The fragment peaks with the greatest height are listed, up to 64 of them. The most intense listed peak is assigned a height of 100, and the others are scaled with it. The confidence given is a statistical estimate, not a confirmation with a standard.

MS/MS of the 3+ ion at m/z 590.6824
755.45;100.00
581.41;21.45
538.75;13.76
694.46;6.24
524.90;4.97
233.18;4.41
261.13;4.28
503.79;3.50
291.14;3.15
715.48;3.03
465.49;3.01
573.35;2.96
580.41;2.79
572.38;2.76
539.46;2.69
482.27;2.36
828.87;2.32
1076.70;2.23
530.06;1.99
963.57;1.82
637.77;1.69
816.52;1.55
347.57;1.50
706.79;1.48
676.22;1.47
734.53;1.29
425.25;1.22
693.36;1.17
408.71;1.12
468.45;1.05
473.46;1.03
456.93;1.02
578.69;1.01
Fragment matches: y4 (581.41); y4^2 (291.14); y5 +L (694.46); y12^2 (755.45); y13^2 +F (828.87); b2 +IF (261.13); b6 (734.53); b8 +DN (963.57); b8^2 (482.27); b9 +I (1076.70); b9^2 (538.75); a2 (233.18)
Call: IFPR(+10.01)PIDNILPIWR(+10.01), probability 0.99
Calculated mass: 1769.0255 Da
Precursor mass error: -0.1 ppm
Explained intensity: 79%
Cleavages seen: 6 of 13
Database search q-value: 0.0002
Source protein: Luciferase-like monooxygenase (NWMN_0331, A0A0H3K666)
Location: 175-188
Species: Staphylococcus aureus
Residues whose order the peaks leave open: P3-I6, D7-N8, P11-R14

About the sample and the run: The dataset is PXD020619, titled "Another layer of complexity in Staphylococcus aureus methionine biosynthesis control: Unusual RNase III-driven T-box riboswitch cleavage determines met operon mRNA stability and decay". The sample under study is from Staphylococcus aureus subsp. aureus str. Newman. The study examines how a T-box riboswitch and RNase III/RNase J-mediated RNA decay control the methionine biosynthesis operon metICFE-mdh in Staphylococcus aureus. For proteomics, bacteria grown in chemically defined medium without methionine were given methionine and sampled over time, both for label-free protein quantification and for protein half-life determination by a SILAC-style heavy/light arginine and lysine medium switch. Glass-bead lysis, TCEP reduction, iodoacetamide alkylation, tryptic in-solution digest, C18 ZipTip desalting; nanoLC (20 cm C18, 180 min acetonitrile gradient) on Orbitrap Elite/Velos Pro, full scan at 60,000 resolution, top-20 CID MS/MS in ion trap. Experimental condition: strain: Newman; material: cells; medium: chemically defined medium without methionine; treatment: methionine addition after methionine deprivation; dose: 10 mM methionine. The protease used was trypsin. Fragment m/z values are accurate only to about 0.5.